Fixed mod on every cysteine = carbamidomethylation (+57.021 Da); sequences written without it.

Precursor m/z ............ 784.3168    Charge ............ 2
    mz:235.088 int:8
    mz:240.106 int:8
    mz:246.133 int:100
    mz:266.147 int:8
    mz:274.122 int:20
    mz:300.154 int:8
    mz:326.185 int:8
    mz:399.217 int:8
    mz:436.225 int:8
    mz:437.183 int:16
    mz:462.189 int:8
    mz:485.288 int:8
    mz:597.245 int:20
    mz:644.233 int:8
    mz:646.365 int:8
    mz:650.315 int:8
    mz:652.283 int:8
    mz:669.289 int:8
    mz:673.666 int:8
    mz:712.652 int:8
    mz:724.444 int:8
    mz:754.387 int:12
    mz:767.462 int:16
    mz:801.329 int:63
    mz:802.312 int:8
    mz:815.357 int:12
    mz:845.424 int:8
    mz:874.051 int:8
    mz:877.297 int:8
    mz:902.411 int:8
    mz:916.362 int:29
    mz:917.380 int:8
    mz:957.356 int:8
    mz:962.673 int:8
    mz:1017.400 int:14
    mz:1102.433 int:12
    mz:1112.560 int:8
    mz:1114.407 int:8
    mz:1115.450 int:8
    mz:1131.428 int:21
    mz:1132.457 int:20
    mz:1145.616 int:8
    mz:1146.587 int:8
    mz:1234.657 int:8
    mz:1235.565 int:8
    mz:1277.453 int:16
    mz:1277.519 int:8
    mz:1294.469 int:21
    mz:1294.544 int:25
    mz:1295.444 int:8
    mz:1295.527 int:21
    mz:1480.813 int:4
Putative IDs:
- CIYNTDGFFCDR (prob. 0.99)
Calculated mass: 1566.6231 Da; Error: -2.6 ppm; Bonds covered: 6 of 11; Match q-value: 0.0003; Stretches of unproven order: C1-I2, G7-F8, F9-R12
Marked peaks:
b2: 274.122
b3: 437.183
y4: 597.245
b5: 652.283
y6: 801.329
y7: 916.362
y8: 1017.400
y9-NH3: 1114.407

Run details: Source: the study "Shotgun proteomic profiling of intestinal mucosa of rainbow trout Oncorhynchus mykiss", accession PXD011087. Source organism: Oncorhynchus mykiss. Experimental condition: material: posterior intestinal mucosa; treatment: mock exposure (sterile tryptic soya broth); time: 3 days post exposure; extract: FASP tryptic digest. Digest: trypsin. The mass spectrometer was TripleTOF 5600.